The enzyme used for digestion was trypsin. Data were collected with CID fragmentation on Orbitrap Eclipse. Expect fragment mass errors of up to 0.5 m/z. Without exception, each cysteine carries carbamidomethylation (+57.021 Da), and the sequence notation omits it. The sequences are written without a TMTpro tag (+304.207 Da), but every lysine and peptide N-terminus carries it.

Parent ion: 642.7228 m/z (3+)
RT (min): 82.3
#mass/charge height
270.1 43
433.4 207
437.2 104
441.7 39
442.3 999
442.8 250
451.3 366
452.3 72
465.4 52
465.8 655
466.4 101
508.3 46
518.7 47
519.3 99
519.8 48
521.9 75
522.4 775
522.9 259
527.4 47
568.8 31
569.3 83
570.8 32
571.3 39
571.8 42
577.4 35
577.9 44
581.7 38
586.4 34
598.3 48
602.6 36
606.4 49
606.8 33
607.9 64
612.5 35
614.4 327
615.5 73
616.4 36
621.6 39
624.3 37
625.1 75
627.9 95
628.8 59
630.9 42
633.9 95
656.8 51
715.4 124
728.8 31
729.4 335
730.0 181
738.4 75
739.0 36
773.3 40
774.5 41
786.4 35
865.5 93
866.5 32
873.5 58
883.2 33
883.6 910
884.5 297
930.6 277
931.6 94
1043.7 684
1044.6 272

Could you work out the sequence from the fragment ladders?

The 3+ precursor at m/z 642.7228 corresponds to a neutral mass of 1925.147 Da.

y ions read from the C-terminal end; the starting point is water plus a proton (19.018):
y1 451.3: +432.3 = K(+304.21)
y2 614.4: +163.1 = Y
y3 715.4: +101.0 = T
y4 786.4: +71.0 = A
y5 883.6: +97.2 = P
The last y ion falls 1042.6 short of MH+, which corresponds to a gap of unknown composition

b ions in order from the N-terminus, measured from a proton (1.007):
b? 774.5: +773.5 = a gap of unknown composition
b? 873.5: +99.0 = V
b? 930.6: +57.1 = G
b? 1043.7: +113.1 = L/I

Partial sequence: <773.5>VGLPATYK. L = Leu or Ile.

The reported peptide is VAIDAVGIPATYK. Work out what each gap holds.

773.5 Da is [TMTpro]-VAIDA, whose residues add up to 773.461.
Its calculated mass is 1925.148 Da, and the precursor gives 1925.147.

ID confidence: 99%
Assigned peaks: 433.4 = y1-H2O or y5-H2O 2+, 437.2 = b6 2+, 442.3 = y5 2+, 451.3 = y1, 452.3 = y1 isotope, 465.8 = b7 2+, 522.4 = b8 2+, 527.4 = y7 2+, 606.4 = b10 2+, 612.5 = y9 2+, 614.4 = y2, 615.5 = y2 isotope, 715.4 = y3, 729.4 = b12-H2O 2+, 738.4 = b12 2+, 774.5 = b5, 786.4 = y4, 865.5 = y5-H2O, 873.5 = b6, 883.6 = y5, 884.5 = y5 isotope, 930.6 = b7, 931.6 = b7 isotope, 1043.7 = b8, 1044.6 = b8 isotope